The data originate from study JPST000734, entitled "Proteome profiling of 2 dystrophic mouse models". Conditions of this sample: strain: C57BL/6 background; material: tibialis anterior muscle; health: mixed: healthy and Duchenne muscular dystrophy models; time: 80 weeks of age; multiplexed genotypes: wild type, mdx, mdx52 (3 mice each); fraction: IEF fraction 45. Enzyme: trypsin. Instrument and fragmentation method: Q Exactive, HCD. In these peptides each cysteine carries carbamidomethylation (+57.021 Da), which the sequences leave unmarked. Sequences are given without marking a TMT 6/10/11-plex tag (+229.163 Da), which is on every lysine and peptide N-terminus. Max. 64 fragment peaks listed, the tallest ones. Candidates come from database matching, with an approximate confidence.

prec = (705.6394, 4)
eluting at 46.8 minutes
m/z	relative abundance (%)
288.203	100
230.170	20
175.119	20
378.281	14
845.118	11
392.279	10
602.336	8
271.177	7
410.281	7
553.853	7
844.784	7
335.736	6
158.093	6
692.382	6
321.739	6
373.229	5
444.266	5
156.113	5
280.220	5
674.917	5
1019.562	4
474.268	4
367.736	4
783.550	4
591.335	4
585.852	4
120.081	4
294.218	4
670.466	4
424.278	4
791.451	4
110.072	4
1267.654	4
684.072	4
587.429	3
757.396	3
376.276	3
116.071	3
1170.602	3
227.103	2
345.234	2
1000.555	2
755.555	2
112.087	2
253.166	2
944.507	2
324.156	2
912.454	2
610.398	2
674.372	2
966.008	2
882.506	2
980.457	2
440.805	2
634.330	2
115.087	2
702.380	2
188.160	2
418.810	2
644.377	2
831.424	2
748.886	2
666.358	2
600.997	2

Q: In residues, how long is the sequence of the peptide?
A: Length: 20 residues.

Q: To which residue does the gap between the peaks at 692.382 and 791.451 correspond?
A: Measured gap 99.069 versus residue mass 99.068: a match to valine (V).

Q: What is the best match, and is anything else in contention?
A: E[+14.0157]AFTVIDQNRDGIIDKEDLR
Reliability: highly likely

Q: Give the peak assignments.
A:
- y1, 175.119
- y2, 288.203
- y9 2+, 644.377
- y13 3+, 600.997
- b1, 373.229
- b2, 444.266
- b3, 591.335
- b4, 692.382
- b5, 791.451
- b7, 1019.562
- b15 2+, 966.008
- b18 3+, 844.784
- y1-NH3, 158.093
- y2-NH3, 271.177
- b4-H2O, 674.372
- a1, 345.234
- internal DKE, 602.336
- Imm-R-NH3, 112.087
- Imm-F, 120.081
- whole tag, 230.170
- b18 3+ 13C, 845.118

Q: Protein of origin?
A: Myosin regulatory light chain 11 (Myl11, P97457), residues 32 to 51 (shared; other genes: 1).

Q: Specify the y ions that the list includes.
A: y1, y2, y9 and y13.